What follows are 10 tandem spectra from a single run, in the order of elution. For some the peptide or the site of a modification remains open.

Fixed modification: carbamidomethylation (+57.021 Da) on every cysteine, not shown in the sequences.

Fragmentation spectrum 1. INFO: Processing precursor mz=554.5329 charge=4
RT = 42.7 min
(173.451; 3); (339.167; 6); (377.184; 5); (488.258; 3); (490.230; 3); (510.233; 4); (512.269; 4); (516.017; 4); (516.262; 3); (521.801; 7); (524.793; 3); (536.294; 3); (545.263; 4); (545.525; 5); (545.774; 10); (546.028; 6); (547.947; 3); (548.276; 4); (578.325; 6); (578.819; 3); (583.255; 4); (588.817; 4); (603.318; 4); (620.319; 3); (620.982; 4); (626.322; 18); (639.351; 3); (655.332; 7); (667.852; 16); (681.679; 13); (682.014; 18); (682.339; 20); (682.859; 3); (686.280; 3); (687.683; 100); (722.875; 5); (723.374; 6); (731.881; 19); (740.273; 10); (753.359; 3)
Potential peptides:
  GPPSPM[+15.9949]VAQGTQTPHRPSTPR, 85%
  GPPSP[+15.9949]MVAQGTQTPHRPSTPR, 5%
Modifications: oxidation on M6; Formula: C93H151N31O30S; Monoisotopic mass: 2214.0964 Da; Error: +2.8 ppm; Backbone bonds with an ion: 8 of 20; Protein match: Protein bassoon (Bsn, O88737)
Fragment matches (top candidate): 524.79 y9++, 588.82 y10++, 667.85 y12++, 731.88 y13++, 488.26 y13+++, 626.32 y17+++, 655.33 y18+++, 687.68 y19+++, 516.02 y19++++, 339.17 b4, 583.26 b6, 753.36 b8, 722.88 y13-H2O++, 723.37 y13-NH3++

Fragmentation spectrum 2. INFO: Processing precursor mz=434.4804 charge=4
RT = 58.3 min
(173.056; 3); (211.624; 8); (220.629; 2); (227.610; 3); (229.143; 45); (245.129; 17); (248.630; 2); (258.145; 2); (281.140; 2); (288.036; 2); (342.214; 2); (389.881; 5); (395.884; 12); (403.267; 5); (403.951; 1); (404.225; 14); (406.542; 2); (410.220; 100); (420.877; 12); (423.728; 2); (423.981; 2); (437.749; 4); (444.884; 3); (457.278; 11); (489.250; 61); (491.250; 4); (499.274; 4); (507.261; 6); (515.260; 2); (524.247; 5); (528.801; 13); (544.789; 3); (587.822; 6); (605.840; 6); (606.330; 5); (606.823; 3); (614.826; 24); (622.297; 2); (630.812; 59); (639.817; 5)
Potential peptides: none found

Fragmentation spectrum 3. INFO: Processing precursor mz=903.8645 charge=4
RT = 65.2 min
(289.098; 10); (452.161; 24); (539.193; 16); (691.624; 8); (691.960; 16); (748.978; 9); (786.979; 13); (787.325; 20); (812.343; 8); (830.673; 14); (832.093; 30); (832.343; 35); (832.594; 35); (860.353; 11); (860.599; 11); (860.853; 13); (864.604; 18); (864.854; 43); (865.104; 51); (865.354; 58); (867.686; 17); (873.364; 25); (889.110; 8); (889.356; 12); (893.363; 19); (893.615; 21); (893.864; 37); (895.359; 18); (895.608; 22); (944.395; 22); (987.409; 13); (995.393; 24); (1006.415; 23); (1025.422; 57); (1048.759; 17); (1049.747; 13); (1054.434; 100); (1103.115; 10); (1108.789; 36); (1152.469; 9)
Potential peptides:
  [+43.0058]-NMYSGGENVQMNGDTPHDGGHGGGGHGDCEELQR, 40%
Fragment matches: 691.62 y20+++, 748.98 y22+++, 830.67 y24+++, 873.36 y25+++, 944.40 y27+++, 987.41 y28+++, 1025.42 y30+++, 1054.43 y31+++, 1108.79 y32+++, 1152.47 y33+++, 864.60 y33++++, 289.10 b2, 452.16 b3, 539.19 b4, 995.39 b9, 860.35 y17-H2O++, 691.96 y20+++ isotope, 860.85 y17-H2O++ isotope, 864.85 y33++++ isotope, 865.10 y33++++ 2nd isotope, 865.35 y33++++ 3rd isotope

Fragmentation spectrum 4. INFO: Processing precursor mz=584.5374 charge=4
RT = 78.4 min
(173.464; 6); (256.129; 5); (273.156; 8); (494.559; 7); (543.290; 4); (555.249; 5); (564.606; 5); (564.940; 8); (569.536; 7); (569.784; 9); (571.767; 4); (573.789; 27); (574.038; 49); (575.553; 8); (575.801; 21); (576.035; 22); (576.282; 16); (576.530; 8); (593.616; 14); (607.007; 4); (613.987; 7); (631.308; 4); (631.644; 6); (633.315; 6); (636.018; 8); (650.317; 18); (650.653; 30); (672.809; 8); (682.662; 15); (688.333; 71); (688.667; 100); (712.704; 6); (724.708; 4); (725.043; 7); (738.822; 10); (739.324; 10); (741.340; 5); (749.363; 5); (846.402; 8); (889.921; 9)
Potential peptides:
  TK[+43.0058]NGLSPLHMAAQGDHVECVK, 25%
  [+43.0058]-TKNGLSPLHMAAQGDHVECVK, 5%
Fragment matches (top candidate): 571.77 y10++, 672.81 y12++, 741.34 y13++, 494.56 y13+++, 846.40 y15++, 564.61 y15+++, 889.92 y16++, 593.62 y16+++, 631.31 y17+++, 650.32 y18+++, 688.33 y19+++, 273.16 b2, 256.13 b2-NH3, 564.94 y15+++ isotope, 631.64 y17+++ isotope, 650.65 y18+++ isotope, 688.67 y19+++ isotope

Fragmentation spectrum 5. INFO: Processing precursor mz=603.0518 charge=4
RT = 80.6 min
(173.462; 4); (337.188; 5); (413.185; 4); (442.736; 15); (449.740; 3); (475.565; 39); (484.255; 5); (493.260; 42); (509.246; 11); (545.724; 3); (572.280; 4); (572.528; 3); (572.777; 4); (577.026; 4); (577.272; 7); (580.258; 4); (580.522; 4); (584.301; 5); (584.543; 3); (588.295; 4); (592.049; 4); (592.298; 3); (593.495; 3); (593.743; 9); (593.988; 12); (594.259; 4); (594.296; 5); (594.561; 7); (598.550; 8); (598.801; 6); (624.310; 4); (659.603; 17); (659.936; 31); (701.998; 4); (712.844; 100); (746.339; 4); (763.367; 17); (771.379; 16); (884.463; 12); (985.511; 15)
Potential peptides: no reliable match

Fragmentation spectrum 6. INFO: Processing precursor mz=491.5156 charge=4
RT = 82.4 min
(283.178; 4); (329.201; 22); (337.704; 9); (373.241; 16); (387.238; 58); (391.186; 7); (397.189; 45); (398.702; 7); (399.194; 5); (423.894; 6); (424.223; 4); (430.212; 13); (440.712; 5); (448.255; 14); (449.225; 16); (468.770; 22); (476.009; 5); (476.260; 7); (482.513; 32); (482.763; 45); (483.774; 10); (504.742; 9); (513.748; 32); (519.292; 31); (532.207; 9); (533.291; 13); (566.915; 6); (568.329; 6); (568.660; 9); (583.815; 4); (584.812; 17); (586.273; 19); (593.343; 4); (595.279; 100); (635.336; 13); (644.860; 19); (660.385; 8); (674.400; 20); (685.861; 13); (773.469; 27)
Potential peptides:
  IQHTITTMAAPSGLSLGHK, 90%
Modifications: none; Formula: C85H143N25O26S; Monoisotopic mass: 1962.0357 Da; Error: -1.2 ppm; Backbone bonds with an ion: 6 of 18; Protein match: Phosphatidylinositol 3,4,5-trisphosphate-dependent Rac exchanger 2 protein (Prex2, Q3LAC4)
Fragment matches: 448.26 y9++, 483.77 y10++, 519.29 y11++, 584.81 y12++, 635.34 y13++, 423.89 y13+++, 685.86 y14++, 593.34 b5

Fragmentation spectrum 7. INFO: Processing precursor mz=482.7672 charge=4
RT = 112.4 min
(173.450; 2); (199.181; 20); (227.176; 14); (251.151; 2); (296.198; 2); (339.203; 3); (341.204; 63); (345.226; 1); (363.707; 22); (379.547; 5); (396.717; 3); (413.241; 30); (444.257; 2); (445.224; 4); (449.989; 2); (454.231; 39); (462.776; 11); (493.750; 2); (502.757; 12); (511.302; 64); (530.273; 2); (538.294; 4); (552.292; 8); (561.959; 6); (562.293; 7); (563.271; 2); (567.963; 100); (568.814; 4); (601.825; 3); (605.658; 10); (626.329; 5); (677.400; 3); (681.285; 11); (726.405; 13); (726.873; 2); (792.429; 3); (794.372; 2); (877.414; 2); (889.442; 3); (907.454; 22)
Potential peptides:
  LILHAEDDPVVPFHLGR, 99%
Modifications: none; Formula: C89H138N24O24; Monoisotopic mass: 1927.0316 Da; Error: +4.2 ppm; Backbone bonds with an ion: 10 of 16; Protein match: Lysophosphatidylserine lipase ABHD12 (Abhd12, Q99LR1)
Fragment matches: 345.23 y3, 726.41 y6, 363.71 y6++, 413.24 y7++, 462.78 y8++, 511.30 y9++, 341.20 y9+++, 568.81 y10++, 379.55 y10+++, 626.33 y11++, 530.27 y14+++, 567.96 y15+++, 605.66 y16+++, 227.18 b2, 677.40 b6, 339.20 b6++, 792.43 b7, 396.72 b7++, 907.45 b8, 454.23 b8++, 502.76 b9++, 552.29 b10++, 601.83 b11++, 889.44 b8-H2O, 445.22 b8-H2O++, 493.75 b9-H2O++, 199.18 a2, 251.15 LH internal, 296.20 PVV internal

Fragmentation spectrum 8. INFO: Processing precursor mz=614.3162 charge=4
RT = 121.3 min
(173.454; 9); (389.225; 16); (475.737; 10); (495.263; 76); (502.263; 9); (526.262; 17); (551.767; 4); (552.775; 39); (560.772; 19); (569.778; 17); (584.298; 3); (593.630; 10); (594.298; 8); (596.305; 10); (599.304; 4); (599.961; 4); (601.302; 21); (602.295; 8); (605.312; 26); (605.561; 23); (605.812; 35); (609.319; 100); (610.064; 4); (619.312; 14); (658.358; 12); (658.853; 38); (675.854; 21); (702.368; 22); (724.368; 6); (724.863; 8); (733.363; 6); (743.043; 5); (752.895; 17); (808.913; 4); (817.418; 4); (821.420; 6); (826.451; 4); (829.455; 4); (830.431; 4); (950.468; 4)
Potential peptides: no reliable match

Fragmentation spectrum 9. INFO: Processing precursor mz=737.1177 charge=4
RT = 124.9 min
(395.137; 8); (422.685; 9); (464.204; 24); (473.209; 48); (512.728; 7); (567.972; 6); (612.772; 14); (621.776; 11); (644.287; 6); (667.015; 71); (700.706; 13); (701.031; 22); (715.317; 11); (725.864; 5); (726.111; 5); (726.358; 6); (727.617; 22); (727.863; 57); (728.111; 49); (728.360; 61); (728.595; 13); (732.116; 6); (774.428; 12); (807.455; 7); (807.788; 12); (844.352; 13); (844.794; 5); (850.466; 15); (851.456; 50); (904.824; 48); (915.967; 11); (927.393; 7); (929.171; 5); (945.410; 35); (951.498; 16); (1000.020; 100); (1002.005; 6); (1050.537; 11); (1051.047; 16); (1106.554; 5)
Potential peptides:
  ERTPCAETPAEPVDWAFAQRELLEK selected as M+2, 90%
Modifications: only the fixed ones; Formula: C129H199N35O42S; Monoisotopic mass: 2942.4233 Da; Backbone bonds with an ion: 7 of 24; Protein match: Kinesin-like protein KIF1A (Kif1a, P33173)
Fragment matches: 851.46 y14++, 567.97 y14+++, 915.97 y15++, 951.50 y16++, 1000.02 y17++, 667.02 y17+++, 1050.54 y18++, 700.71 y18+++, 644.29 b5, 715.32 b6, 844.35 b7, 422.69 b7++, 945.41 b8, 473.21 b8++, 621.78 b11++, 1106.55 y19-NH3++, 927.39 b8-H2O, 464.20 b8-H2O++, 512.73 b9-H2O++, 612.77 b11-H2O++, 732.12 parent-H2O++++, 1051.05 y18++ isotope

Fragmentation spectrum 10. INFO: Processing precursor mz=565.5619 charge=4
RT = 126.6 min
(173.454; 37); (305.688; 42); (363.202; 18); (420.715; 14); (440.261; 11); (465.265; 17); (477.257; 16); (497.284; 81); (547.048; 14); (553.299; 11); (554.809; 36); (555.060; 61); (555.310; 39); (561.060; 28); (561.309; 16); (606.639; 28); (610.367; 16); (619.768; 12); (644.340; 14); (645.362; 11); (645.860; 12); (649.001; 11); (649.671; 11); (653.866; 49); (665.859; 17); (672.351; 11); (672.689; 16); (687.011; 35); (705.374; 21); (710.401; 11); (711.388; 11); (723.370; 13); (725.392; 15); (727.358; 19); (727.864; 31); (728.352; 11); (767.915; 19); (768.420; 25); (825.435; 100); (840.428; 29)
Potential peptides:
  [+43.0058]-YIRKPIDYTILDDIGHGVK, 25%
Fragment matches: 440.26 y4, 497.28 y5, 610.37 y6, 305.69 y6++, 725.39 y7, 363.20 y7++, 840.43 y8, 420.72 y8++, 477.26 y9++, 665.86 y12++, 723.37 y13++, 465.27 b7++, 653.87 b10++, 710.40 b11++, 767.92 b12++, 825.44 b13++, 561.06 parent-H2O++++, 561.31 parent-NH3++++, 768.42 b12++ isotope

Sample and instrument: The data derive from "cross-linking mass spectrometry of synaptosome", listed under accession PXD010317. The specimen is from Mus musculus. Synaptosomes/microsomes isolated by sucrose-gradient centrifugation, cross-linked with 1 mM DSSO, reduced, alkylated, Lys-C/trypsin digested, SCX fractionated; C18 reversed-phase LC on Orbitrap with CID-MS2-MS3-ETD-MS2 acquisition. Sample conditions: run type: fraction series; strain: C57BL/6; material: cerebellum; extract: synaptosome fraction; treatment: DSSO cross-linking; fraction: SCX fraction 18. The proteins were cleaved with trypsin. These are CID spectra acquired on LTQ Orbitrap Elite.